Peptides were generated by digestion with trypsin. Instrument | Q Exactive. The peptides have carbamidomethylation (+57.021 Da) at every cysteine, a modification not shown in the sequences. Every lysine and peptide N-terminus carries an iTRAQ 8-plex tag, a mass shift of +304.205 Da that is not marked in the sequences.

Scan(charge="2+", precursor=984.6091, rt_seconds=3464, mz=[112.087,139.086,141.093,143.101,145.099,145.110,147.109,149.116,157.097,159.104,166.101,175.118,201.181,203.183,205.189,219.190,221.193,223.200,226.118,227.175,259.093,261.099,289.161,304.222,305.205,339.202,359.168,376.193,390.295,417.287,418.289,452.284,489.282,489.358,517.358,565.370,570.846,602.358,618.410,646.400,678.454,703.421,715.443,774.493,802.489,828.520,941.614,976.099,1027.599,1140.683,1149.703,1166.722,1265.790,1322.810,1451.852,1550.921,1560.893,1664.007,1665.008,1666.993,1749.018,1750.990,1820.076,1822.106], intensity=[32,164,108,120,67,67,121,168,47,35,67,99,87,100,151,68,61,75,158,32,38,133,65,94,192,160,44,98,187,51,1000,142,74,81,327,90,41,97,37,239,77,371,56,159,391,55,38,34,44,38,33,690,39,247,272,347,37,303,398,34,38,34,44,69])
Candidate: none found